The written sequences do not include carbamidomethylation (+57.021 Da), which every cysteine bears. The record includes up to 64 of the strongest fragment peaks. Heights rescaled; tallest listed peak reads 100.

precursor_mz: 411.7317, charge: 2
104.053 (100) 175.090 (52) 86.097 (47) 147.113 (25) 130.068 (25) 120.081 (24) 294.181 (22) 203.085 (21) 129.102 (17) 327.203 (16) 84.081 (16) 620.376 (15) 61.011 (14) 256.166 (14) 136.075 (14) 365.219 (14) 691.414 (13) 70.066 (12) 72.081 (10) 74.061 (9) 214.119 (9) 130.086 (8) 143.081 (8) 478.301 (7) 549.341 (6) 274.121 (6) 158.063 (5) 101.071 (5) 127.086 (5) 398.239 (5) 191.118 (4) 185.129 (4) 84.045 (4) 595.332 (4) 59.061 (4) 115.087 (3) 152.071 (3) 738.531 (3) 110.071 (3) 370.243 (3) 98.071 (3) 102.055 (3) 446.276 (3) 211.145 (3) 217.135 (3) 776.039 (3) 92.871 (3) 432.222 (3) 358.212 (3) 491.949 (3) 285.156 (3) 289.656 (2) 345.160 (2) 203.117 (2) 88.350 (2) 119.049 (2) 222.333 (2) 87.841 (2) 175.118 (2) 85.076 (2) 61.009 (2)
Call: MAAALAFK, 99%
Modified residues: none
Theoretical neutral mass: 821.4469 Da
Precursor error: +2.3 ppm
Explained intensity: 71%
Bonds covered: 7 of 7
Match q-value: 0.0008
Source protein: Elongation factor G (fusA, E6MJ20)
Residues: 579-586
Organism: Pseudoramibacter alactolyticus
Residues the ladder does not order: none
Marked peaks:
y1 +K	147.113
y2 +F	294.181
y3 +A	365.219
y4 +L	478.301
y5 +A	549.341
y6 +A	620.376
y7 +A	691.414
b2 +MA	203.085
b3 +A	274.121
b4 +A	345.160
y1-H2O	129.102
y1-NH3	130.086
a2	175.090
AA-CO internal	115.087
AA internal	143.081
AL internal	185.129
AAA internal	214.119
AAL internal	256.166
AAAL internal	327.203
K-NH3 immonium	84.081
L/I immonium	86.097
M immonium	104.053
F immonium	120.081

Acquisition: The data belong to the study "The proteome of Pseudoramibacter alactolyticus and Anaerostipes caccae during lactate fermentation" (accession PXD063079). The study covers Anaerostipes caccae and Pseudoramibacter alactolyticus. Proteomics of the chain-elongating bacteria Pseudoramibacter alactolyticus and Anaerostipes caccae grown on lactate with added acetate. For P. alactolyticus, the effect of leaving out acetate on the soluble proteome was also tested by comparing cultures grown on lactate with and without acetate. Recorded for this sample: material: cells; time: mid-exponential phase. Protease for the digest: trypsin. Spectra were recorded on Q Exactive using HCD fragmentation.